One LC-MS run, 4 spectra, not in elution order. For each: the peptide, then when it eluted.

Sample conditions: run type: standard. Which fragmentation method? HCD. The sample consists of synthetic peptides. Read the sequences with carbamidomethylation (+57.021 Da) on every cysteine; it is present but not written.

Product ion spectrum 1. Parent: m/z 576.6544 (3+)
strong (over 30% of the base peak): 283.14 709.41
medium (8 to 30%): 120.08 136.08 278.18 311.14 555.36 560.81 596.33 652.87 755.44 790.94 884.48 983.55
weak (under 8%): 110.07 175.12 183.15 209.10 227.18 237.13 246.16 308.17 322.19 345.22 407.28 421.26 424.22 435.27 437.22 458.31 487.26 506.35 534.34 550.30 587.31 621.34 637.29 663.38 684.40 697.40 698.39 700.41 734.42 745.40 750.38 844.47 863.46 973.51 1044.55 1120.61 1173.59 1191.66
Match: FYLLAHVEAEPLVAR (99%)
Annotation:
110.07 → imm(H)
120.08 → imm(F)
136.08 → imm(Y)
175.12 → y1
209.10 → internal-AH
227.18 → internal-LL
237.13 → internal-HV
246.16 → y2
278.18 → y5²⁺
283.14 → a2
308.17 → internal-AHV
311.14 → b2
322.19 → internal-LAH
345.22 → y3
421.26 → internal-LAHV
424.22 → b3
435.27 → internal-LLAH
437.22 → internal-AHVE
458.31 → y4
487.26 → b8²⁺
555.36 → y5
560.81 → y10²⁺
596.33 → y11²⁺
652.87 → y12²⁺
684.40 → y6
700.41 → y13-H2O²⁺
709.41 → y13²⁺
745.40 → b6
755.44 → y7
790.94 → y14²⁺
844.47 → b7
884.48 → y8
973.51 → b8
983.55 → y9
1044.55 → b9
1120.61 → y10
1173.59 → b10
Elution time: 45.4 minutes

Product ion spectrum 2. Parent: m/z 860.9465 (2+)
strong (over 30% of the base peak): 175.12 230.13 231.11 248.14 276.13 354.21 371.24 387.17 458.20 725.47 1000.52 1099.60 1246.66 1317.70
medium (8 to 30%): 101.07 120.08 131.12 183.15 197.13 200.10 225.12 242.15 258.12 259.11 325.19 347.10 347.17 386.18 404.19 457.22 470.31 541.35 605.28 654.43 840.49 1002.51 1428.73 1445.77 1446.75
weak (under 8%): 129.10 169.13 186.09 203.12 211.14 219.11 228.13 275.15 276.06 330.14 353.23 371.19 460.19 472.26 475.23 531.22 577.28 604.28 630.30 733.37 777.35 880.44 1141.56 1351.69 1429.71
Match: QFQAFVCDALAVPVR (99%)
Annotation:
101.07 → a1
120.08 → imm(F)
169.13 → internal-VP-CO
175.12 → y1
197.13 → internal-VP
200.10 → internal-QA
219.11 → internal-AF
248.14 → a2
258.12 → b2-H2O
259.11 → b2-NH3
276.06 → internal-CD
276.13 → b2
347.10 → internal-CDA
347.17 → internal-FQA
353.23 → y3-H2O
354.21 → y3-NH3
371.19 → internal-DALA
371.24 → y3
386.18 → b3-H2O
387.17 → b3-NH3
404.19 → b3
457.22 → b4-H2O
458.20 → b4-NH3
460.19 → internal-CDAL
470.31 → y4
475.23 → b4
541.35 → y5
604.28 → b5-H2O
605.28 → b5-NH3
654.43 → y6
725.47 → y7
840.49 → y8
1000.52 → y9
1099.60 → y10
1246.66 → y11
1317.70 → y12
1428.73 → y13-NH3
1429.71 → b13-H2O
1445.77 → y13
Elution time: 49.0 minutes

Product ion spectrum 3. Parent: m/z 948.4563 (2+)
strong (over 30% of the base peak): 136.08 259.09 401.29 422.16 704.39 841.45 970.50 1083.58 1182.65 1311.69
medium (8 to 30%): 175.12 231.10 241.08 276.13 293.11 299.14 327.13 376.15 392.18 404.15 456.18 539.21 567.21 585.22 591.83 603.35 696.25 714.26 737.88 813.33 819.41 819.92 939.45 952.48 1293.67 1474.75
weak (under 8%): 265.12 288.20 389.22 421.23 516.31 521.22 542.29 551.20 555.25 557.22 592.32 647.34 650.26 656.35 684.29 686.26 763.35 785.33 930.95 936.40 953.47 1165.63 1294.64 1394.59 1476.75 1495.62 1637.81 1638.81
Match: EEYYEVLEHTSDILR (99%)
Annotation:
136.08 → imm(Y)
175.12 → y1
231.10 → a2
241.08 → b2-H2O
259.09 → b2
265.12 → internal-EY-CO
288.20 → y2
293.11 → internal-EY
299.14 → internal-YY-CO
327.13 → internal-YY
392.18 → internal-YEV
401.29 → y3
404.15 → b3-H2O
421.23 → y7²⁺
422.16 → b3
456.18 → internal-EYY
516.31 → y4
542.29 → y9²⁺
555.25 → internal-YYEV
557.22 → a4
567.21 → b4-H2O
585.22 → b4
591.83 → y10²⁺
603.35 → y5
647.34 → y11-H2O²⁺
656.35 → y11²⁺
686.26 → a5
696.25 → b5-H2O
704.39 → y6
714.26 → b5
737.88 → y12²⁺
785.33 → a6
813.33 → b6
819.41 → y13²⁺
819.92 → y13²⁺ M+1
841.45 → y7
939.45 → precursor-H2O²⁺
952.48 → y8-H2O
953.47 → y8-NH3
970.50 → y8
1083.58 → y9
1182.65 → y10
1293.67 → y11-H2O
1311.69 → y11
1474.75 → y12
1495.62 → b12
1637.81 → y13
1638.81 → y13 M+1
Elution time: 45.2 minutes

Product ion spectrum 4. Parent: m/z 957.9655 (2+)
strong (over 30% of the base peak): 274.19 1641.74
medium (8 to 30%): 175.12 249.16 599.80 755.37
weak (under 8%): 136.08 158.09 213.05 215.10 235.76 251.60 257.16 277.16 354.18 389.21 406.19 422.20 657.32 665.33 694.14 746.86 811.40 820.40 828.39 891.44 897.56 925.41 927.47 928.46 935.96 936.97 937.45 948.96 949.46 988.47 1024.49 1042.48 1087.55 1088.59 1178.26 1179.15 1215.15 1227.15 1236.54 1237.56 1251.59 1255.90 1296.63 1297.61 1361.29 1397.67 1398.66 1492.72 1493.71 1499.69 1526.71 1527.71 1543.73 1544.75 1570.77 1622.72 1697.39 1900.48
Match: YIEPVDRDVYFEDVR (99%)
Annotation:
136.08 → imm(Y)
158.09 → y1-NH3
175.12 → y1
215.10 → internal-VD
249.16 → a2
257.16 → y2-NH3
274.19 → y2
277.16 → b2
389.21 → y3
406.19 → b3
599.80 → y9²⁺
657.32 → y10²⁺
665.33 → y5
746.86 → y12-NH3²⁺
755.37 → y12²⁺
828.39 → y6
927.47 → y7
948.96 → precursor-H2O²⁺
949.46 → precursor-NH3²⁺
988.47 → b8
1024.49 → y8-H2O
1042.48 → y8
1087.55 → b9
1397.67 → b11
1398.66 → b11 M+1
1492.72 → y12-NH3
1493.71 → y12-NH3 M+1
1526.71 → b12
1527.71 → b12 M+1
1641.74 → b13
Elution time: 37.3 minutes